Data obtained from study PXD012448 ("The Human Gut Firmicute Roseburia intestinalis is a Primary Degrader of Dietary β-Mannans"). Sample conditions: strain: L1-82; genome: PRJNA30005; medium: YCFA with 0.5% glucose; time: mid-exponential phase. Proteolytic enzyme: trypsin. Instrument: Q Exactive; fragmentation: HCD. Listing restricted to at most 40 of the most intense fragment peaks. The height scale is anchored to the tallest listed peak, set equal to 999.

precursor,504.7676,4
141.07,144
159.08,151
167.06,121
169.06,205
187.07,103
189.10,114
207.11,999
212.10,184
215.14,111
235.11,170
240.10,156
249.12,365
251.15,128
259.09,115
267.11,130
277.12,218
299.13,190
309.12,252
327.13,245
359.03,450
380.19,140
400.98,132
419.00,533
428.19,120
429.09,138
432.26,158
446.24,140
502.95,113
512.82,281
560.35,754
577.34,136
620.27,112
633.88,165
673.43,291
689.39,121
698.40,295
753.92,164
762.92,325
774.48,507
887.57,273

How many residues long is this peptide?
It contains 18 residues.

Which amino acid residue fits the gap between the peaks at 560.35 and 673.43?
The peaks are 113.08 apart, matching leucine or isoleucine (L/I) with residue mass 113.08.

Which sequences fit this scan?
EGASFEELEHLTLGSLRK (prob. 99%)

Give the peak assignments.
159.08	a2
169.06	b2-18
187.07	b2
207.11	internal-SF-28
215.14	internal-LT
235.11	internal-SF
240.10	b3-18
249.12	internal-FE-28
251.15	internal-HL
259.09	internal-EE
267.11	internal-EH
277.12	internal-FE
327.13	b4-18
380.19	internal-LEH
512.82	y9(2+)
560.35	y5
577.34	y10(2+)
633.88	y11(2+)
673.43	y6
689.39	y12-18(2+)
698.40	y12(2+)
753.92	y13-18(2+)
762.92	y13(2+)
774.48	y7
887.57	y8